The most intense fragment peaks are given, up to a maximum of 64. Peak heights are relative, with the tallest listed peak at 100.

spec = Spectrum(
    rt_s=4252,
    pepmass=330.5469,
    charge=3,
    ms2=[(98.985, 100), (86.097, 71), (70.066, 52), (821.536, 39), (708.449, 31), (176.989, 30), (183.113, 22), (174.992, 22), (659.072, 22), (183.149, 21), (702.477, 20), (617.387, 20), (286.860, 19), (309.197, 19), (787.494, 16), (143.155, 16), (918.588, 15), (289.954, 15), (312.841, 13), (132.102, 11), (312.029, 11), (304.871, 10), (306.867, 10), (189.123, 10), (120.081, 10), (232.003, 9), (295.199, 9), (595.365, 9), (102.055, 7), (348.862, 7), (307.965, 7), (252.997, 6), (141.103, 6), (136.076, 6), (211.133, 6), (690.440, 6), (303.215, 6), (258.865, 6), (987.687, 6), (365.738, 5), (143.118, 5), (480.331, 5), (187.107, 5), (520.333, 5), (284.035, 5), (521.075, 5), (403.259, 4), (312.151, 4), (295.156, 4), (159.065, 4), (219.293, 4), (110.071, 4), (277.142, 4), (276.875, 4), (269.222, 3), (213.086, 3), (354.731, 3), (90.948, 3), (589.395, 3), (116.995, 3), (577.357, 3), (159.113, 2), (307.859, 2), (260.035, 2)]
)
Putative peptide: APLLRHLGL
Reliability: 0.75
Other candidates: LAPLLRHLG, probability 0.20
Measured neutral mass: 988.619 Da
Marked peaks for the first candidate: 70.066 -> immonium P | 86.097 -> immonium L/I | 110.071 -> immonium H | 132.102 -> y1+ | 141.103 -> a2+ | 189.123 -> y2+ | 306.867 -> y8+++ | 354.731 -> y6++ | 480.331 -> internal PLLR | 520.333 -> internal LLRH | 595.365 -> y5+ | 617.387 -> internal PLLRH | 708.449 -> y6+ | 821.536 -> y7+ | 918.588 -> y8+

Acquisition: Sample species: Homo sapiens. The experiment did not involve protease digestion of the sample. Mass spectrometer: orbitrap.